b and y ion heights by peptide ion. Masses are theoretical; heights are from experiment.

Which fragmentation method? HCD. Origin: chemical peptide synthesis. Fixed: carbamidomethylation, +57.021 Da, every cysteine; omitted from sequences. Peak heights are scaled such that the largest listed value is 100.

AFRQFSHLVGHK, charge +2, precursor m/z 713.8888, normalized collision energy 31
147.113 20 y1
284.172 52 y2
341.193 91 y3
375.214 17 b3
437.720 42 b7^2
440.262 46 y4
494.262 45 b8^2
503.272 6 b4
543.796 23 b9^2
553.346 19 y5
572.307 32 b10^2
640.836 56 b11^2
650.341 84 b5
678.370 8 y11^2
690.405 7 y6
737.373 18 b6
777.437 8 y7
874.432 43 b7
924.505 7 y8
987.516 59 b8
1052.564 8 y9
1086.584 100 b9
1143.606 87 b10
1280.665 10 b11

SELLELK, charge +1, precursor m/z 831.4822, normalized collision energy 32
147.113 7 y1
217.082 28 b2
260.197 43 y2
330.166 100 b3
389.239 30 y3
443.250 29 b4
502.324 11 y4
572.293 20 b5

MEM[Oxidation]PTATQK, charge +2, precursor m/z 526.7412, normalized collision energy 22
147.113 4 y1
261.090 37 b2
275.171 2 y2
323.182 1 y6^2
376.219 6 y3
396.700 45 y7^2
408.126 42 b3
447.256 4 y4
461.221 15 y8^2
505.179 1 b4
548.304 2 y5
606.226 2 b5
645.357 100 y6
677.263 2 b6
778.311 1 b7
792.392 48 y7
906.370 2 b8
921.435 11 y8

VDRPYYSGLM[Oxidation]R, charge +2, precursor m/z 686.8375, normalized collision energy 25
175.119 12 y1
371.204 33 b3
501.739 2 y8^2
579.790 100 y9^2
881.415 2 b7
905.419 2 y7
1002.471 30 y8
1051.521 8 b9
1198.556 5 b10

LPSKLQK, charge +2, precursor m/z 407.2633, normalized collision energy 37
147.113 31 y1
211.144 7 b2
270.181 3 b5^2
275.171 28 y2
298.176 1 b3
302.195 2 y5^2
350.721 65 y6^2
388.255 48 y3
426.271 45 b4
516.350 26 y4
539.355 1 b5
603.382 100 y5
700.435 49 y6

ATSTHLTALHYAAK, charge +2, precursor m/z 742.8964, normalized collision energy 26
147.113 9 y1
173.092 9 b2
218.150 19 y2
289.187 27 y3
452.250 32 y4
498.231 35 b5
517.275 36 b10^2
562.814 53 y10^2
589.309 27 y5
598.807 41 b11^2
611.315 56 b6
613.338 26 y11^2
634.325 91 b12^2
656.854 65 y12^2
669.844 93 b13^2
702.393 18 y6
707.378 25 y13^2
712.362 19 b7
773.430 35 y7
783.400 13 b8
874.478 100 y8
896.484 32 b9
987.562 78 y9
1033.542 25 b10
1124.621 32 y10
1196.606 23 b11
1225.669 6 y11
1267.643 13 b12
1312.701 6 y12
1338.680 7 b13

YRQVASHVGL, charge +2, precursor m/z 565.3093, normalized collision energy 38
132.102 3 y1
189.123 8 y2
288.192 2 y3
309.672 1 b5^2
320.172 7 b2
341.698 1 y7^2
353.188 2 b6^2
421.717 33 b7^2
425.251 2 y4
448.230 4 b3
471.251 4 b8^2
499.762 4 b9^2
512.283 1 y5
547.299 6 b4
583.320 1 y6
618.336 23 b5
682.388 1 y7
705.368 100 b6
842.427 31 b7

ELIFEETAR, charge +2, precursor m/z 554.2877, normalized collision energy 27
175.119 3 y1
243.134 49 b2
246.156 3 y2
303.148 1 y5^2
347.204 9 y3
356.218 9 b3
376.682 16 y6^2
433.224 12 y7^2
476.246 26 y4
489.766 1 y8^2
503.286 1 b4
605.289 49 y5
632.329 1 b5
752.357 100 y6
761.372 1 b6
865.441 37 y7
978.525 1 y8

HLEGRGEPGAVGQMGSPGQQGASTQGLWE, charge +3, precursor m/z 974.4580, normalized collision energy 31
148.060 10 y1
251.150 36 b2
334.140 100 y2
380.193 9 b3
390.193 14 b7^2
447.224 3 y3
467.230 12 b9^2
502.749 46 b10^2
552.283 34 b11^2
580.794 14 b12^2
593.315 9 b5
632.304 4 y5
644.823 54 b13^2
650.337 6 b6
710.344 15 b14^2
738.854 14 b15^2
779.379 68 b7
782.370 37 b16^2
820.384 4 y7
859.407 8 b18^2
876.432 5 b8
923.437 17 b19^2
933.454 8 b9
948.442 3 y9
987.466 15 b20^2
1004.491 25 b10
1015.977 13 b21^2
1051.495 21 b22^2
1095.011 6 b23^2
1103.559 30 b11
1145.535 8 b24^2
1160.581 11 b12
1209.564 10 b25^2
1238.075 29 b26^2
1271.591 5 y26^2
1288.639 15 b13
1294.617 29 b27^2
1358.634 12 y13
1392.654 5 y28^2
1419.680 11 b14
1476.701 6 b15
1563.733 18 b16
1845.866 3 b19